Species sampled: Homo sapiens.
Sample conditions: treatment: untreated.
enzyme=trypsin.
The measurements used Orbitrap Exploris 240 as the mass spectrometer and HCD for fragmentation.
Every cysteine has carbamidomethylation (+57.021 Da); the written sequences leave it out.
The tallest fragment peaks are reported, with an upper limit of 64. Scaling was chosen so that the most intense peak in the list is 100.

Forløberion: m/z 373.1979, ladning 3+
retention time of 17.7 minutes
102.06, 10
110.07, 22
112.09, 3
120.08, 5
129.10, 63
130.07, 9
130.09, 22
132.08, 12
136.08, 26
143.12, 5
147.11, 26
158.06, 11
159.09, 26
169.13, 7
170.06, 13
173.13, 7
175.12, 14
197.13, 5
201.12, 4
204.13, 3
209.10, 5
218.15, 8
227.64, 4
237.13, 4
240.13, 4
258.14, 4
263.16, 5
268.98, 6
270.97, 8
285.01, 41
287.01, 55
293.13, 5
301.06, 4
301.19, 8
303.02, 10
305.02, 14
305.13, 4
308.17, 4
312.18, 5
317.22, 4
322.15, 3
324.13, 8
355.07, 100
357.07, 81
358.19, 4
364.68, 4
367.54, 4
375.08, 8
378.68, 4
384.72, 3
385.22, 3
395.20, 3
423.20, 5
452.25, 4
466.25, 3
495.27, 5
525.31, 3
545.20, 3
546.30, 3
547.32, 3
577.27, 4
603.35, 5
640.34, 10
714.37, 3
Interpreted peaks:
| m/z | ion |
|---|---|
| 147.11 | y1 +K |
| 218.15 | y2 +A |
| 317.22 | y3 +V |
| 227.64 | y4^2 +H |
| 525.31 | y5 +A |
| 263.16 | y5^2 |
| 640.34 | y6 +D |
| 384.72 | y7^2 +K |
| 466.25 | y8^2 +Y |
| 129.10 | y1-H2O |
| 130.09 | y1-NH3 |
| 201.12 | y2-NH3 |
| 322.15 | a2 |
| 308.17 | int(AHV) |
| 324.13 | int(DAH) |
| 423.20 | int(DAHV) |
| 110.07 | Imm-H |
| 136.08 | Imm-Y |
| 159.09 | Imm-W |
Rank 1: WYKDAHVAK (very strong, 99%)
Formula: C53H76N14O13; Matched intensity: 32%; Backbone bonds with an ion: 8 of 8; Protein: eIF5-mimic protein 2 (BZW1, Q7L1Q6); Protein positions: 380-388; Neutral mass: 1116.572 Da